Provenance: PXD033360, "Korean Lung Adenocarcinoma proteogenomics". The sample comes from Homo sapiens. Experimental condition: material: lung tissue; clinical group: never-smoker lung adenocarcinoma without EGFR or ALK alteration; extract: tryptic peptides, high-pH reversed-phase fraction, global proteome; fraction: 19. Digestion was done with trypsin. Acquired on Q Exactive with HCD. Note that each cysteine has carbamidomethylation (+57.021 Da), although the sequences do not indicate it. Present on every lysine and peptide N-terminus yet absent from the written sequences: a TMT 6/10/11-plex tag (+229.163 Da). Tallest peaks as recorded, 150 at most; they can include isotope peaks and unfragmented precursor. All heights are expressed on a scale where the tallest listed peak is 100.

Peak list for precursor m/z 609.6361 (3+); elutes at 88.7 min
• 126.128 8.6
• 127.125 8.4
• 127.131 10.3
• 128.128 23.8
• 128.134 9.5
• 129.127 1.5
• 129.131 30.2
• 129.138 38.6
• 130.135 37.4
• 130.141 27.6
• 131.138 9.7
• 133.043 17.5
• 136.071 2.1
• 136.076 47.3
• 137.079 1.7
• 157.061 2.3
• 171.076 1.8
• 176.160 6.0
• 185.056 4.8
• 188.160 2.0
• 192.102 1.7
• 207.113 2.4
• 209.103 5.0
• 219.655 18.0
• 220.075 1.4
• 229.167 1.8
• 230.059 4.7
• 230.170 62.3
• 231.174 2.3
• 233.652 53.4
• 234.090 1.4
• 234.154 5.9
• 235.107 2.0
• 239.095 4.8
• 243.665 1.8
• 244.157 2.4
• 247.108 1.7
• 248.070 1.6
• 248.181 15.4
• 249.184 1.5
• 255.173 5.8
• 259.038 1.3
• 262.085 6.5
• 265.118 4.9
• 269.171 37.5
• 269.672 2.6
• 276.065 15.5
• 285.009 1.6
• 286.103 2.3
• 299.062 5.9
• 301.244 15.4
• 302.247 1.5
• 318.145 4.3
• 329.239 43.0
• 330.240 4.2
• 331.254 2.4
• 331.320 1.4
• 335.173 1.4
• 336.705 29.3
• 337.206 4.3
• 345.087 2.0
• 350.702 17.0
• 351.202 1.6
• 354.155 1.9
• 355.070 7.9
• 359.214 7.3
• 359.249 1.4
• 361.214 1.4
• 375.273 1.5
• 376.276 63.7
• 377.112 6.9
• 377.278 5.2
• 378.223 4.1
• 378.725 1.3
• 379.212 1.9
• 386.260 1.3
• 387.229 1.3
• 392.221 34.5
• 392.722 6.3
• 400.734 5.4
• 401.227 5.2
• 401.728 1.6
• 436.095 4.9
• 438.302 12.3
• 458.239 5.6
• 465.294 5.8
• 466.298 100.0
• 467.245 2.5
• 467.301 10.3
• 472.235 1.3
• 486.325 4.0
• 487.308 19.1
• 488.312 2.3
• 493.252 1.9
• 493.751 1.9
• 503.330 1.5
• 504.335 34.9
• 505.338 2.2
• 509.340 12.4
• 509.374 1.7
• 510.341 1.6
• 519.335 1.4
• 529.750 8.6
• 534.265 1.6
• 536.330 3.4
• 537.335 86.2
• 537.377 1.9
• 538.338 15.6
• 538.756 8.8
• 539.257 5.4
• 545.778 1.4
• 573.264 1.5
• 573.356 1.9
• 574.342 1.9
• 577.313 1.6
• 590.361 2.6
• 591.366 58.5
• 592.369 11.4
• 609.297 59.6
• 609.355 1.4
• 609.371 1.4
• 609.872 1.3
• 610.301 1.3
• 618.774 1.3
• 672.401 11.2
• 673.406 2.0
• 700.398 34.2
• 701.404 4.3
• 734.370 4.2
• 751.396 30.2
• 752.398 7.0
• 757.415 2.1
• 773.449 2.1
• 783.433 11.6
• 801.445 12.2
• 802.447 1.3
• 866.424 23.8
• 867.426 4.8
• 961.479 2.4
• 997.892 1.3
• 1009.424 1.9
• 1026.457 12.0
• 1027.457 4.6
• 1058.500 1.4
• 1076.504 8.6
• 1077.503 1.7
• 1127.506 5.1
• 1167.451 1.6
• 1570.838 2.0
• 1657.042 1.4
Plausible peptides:
- VHAYTCDCSQK (confident, 99%)
PTMs: only the fixed ones
Chemical formula: C71[13C]8H125N19[15N]2O24S2
Theoretical neutral mass: 1825.8857 Da
Error: +0.4 ppm
Explained intensity: 83%
Bonds covered: 10 of 10
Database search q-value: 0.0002
Protein match: Epidermal retinol dehydrogenase 2 (SDR16C5, Q8N3Y7)
Location: 92-102
Species: Homo sapiens
Stretches of unproven order: none
Labelled peaks: 126.128 = tag reporter, 127.125 = tag reporter, 127.131 = tag reporter, 128.128 = tag reporter, 128.134 = tag reporter, 129.127 = tag reporter, 129.131 = tag reporter, 129.138 = tag reporter, 130.135 = tag reporter, 130.141 = tag reporter, 131.138 = tag reporter, 133.043 = Imm-C(cam), 136.076 = Imm-Y, 137.079 = Imm-Y isotope, 207.113 = internal AY-CO, 209.103 = internal HA, 220.075 = internal CS-CO, 230.059 = internal CS-H2O, 230.170 = whole tag, 231.174 = whole tag isotope, 233.652 = b2++, 234.090 = internal TC-CO, 234.154 = b2++ isotope, 235.107 = internal AY, 244.157 = y2-NH3++, 247.108 = internal YT-H2O, 248.070 = internal CS, 262.085 = internal TC, 265.118 = internal YT, 269.171 = b3++, 269.672 = b3++ isotope, 276.065 = internal CD, 301.244 = a1+, 302.247 = a1+ isotope, 329.239 = b1+, 330.240 = b1+ isotope, 350.702 = b4++, 351.202 = b4++ isotope, 359.249 = y1-NH3+, 376.276 = y1+, 377.112 = internal TCD, 377.278 = y1+ isotope, 392.221 = b5-H2O++, 392.722 = b5-H2O++ isotope, 401.227 = b5++, 401.728 = b5++ isotope, 436.095 = internal CDC, 438.302 = a2+, 466.298 = b2+, 467.301 = b2+ isotope, 472.235 = b6-H2O++, 486.325 = y2-H2O+, 487.308 = y2-NH3+, 488.312 = y2-NH3+ isotope, 504.335 = y2+, 505.338 = y2+ isotope, 509.340 = a3+, 510.341 = a3+ isotope, 529.750 = b7-H2O++, 537.335 = b3+, 538.338 = b3+ isotope, 538.756 = b7++, 539.257 = b7++ isotope, 573.356 = y3-H2O+, 574.342 = y3-NH3+, 591.366 = y3+, 592.369 = y3+ isotope, 618.774 = b8++, 672.401 = a4+, 673.406 = a4+ isotope, 700.398 = b4+, 701.404 = b4+ isotope, 734.370 = y4-NH3+, 751.396 = y4+, 752.398 = y4+ isotope, 773.449 = a5+, 783.433 = b5-H2O+, 801.445 = b5+, 802.447 = b5+ isotope, 866.424 = y5+, 867.426 = y5+ isotope, 961.479 = b6+, 1009.424 = y6-NH3+, 1026.457 = y6+, 1027.457 = y6+ isotope, 1058.500 = b7-H2O+, 1076.504 = b7+, 1077.503 = b7+ isotope, 1127.506 = y7+